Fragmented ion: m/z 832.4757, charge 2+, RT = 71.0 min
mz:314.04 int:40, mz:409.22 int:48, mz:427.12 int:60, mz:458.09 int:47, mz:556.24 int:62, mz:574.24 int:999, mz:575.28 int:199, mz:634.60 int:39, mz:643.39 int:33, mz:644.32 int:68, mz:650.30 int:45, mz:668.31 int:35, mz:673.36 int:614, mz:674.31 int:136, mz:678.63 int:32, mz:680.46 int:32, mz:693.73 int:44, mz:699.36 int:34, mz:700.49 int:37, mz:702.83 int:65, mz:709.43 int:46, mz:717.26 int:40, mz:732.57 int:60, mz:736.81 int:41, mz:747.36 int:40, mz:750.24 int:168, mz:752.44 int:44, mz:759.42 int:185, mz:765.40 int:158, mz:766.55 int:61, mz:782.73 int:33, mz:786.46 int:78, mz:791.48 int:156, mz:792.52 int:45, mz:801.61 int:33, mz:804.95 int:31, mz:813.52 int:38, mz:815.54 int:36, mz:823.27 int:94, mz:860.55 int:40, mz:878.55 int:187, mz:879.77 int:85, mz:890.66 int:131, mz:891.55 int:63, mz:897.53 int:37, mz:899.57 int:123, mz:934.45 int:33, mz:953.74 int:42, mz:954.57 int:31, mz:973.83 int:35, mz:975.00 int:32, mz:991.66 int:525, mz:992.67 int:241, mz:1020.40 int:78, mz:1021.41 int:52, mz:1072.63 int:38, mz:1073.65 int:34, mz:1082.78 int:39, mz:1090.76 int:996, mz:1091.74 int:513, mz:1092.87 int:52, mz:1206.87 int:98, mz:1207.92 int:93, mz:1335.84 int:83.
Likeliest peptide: SLKEPPIIIVPESLE (0.99)
PTMs: none
Theoretical neutral mass: 1662.9444 Da
Explained intensity: 70%
Cleavages seen: 7 of 14
Cleavage: one end was not made by the enzyme
Explained peaks:
mz:314.04 int:40 <none>, mz:409.22 int:48 <none>, mz:427.12 int:60 <none>, mz:458.09 int:47 <none>, mz:556.24 int:62 <y5-H2O+>, mz:574.24 int:999 <y5+>, mz:575.28 int:199 <y5+ isotope>, mz:634.60 int:39 <none>, mz:643.39 int:33 <none>, mz:644.32 int:68 <none>, mz:650.30 int:45 <none>, mz:668.31 int:35 <none>, mz:673.36 int:614 <y6+>, mz:674.31 int:136 <y6+ isotope>, mz:678.63 int:32 <none>, mz:680.46 int:32 <none>, mz:693.73 int:44 <none>, mz:699.36 int:34 <none>, mz:700.49 int:37 <none>, mz:702.83 int:65 <none>, mz:709.43 int:46 <none>, mz:717.26 int:40 <none>, mz:732.57 int:60 <y13++>, mz:736.81 int:41 <none>, mz:747.36 int:40 <none>, mz:750.24 int:168 <none>, mz:752.44 int:44 <none>, mz:759.42 int:185 <none>, mz:765.40 int:158 <b7+>, mz:766.55 int:61 <b7+ isotope>, mz:782.73 int:33 <none>, mz:786.46 int:78 <y7+>, mz:791.48 int:156 <none>, mz:792.52 int:45 <none>, mz:801.61 int:33 <none>, mz:804.95 int:31 <none>, mz:813.52 int:38 <none>, mz:815.54 int:36 <none>, mz:823.27 int:94 <precursor-H2O++>, mz:860.55 int:40 <b8-H2O+>, mz:878.55 int:187 <b8+>, mz:879.77 int:85 <none>, mz:890.66 int:131 <none>, mz:891.55 int:63 <none>, mz:897.53 int:37 <none>, mz:899.57 int:123 <y8+>, mz:934.45 int:33 <none>, mz:953.74 int:42 <none>, mz:954.57 int:31 <none>, mz:973.83 int:35 <none>, mz:975.00 int:32 <none>, mz:991.66 int:525 <b9+>, mz:992.67 int:241 <b9+ isotope>, mz:1020.40 int:78 <none>, mz:1021.41 int:52 <none>, mz:1072.63 int:38 <b10-H2O+>, mz:1073.65 int:34 <none>, mz:1082.78 int:39 <none>, mz:1090.76 int:996 <b10+>, mz:1091.74 int:513 <b10+ isotope>, mz:1092.87 int:52 <none>, mz:1206.87 int:98 <y11+>, mz:1207.92 int:93 <y11+ isotope>, mz:1335.84 int:83 <y12+>.

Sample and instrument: The sample was obtained from Homo sapiens. Proteins were cut into peptides with trypsin. MS instrument: LTQ Orbitrap Velos | fragmentation: CID. The fragment scans are low resolution (about ±0.5 m/z).